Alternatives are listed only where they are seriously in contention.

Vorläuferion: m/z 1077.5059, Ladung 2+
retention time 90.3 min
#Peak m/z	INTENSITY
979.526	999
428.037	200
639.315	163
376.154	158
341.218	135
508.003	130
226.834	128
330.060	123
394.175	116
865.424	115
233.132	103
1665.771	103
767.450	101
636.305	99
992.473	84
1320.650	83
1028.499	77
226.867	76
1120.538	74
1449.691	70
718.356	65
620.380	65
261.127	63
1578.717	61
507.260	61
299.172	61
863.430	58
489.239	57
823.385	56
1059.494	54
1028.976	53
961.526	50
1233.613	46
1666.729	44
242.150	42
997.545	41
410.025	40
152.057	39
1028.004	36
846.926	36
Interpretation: M[Oxidation]IDLSEESLQENIEIC[Carbamidomethyl]SK (very strong)
Modified residues: oxidation on M1 and carbamidomethylation on C16 | Formula: C88H148N22O36S2 | Precursor error: +4.8 ppm | Share of listed intensity explained: 30% | Bonds covered: 13 of 17 | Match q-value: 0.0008 | Species: Escherichia coli | Observed mass: 2152.997 Da | Termini: one end was not made by the enzyme | Residues whose order the peaks leave open: M1-I2, N12-I13, C16-K18
Annotation: 233.13 [a2], 261.13 [b2], 376.15 [b3], 394.18 [y3], 489.24 [b4], 507.26 [y4], 636.31 [y5], 863.43 [y7], 992.47 [y8], 1120.54 [y9], 1233.61 [y10], 1320.65 [y11], 1449.69 [y12], 1578.72 [y13], 1665.77 [y14]

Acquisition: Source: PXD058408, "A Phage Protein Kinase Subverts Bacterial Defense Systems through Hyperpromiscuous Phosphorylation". The sample originates from Escherichia coli. Digestion protease: trypsin. Fragmentation by HCD.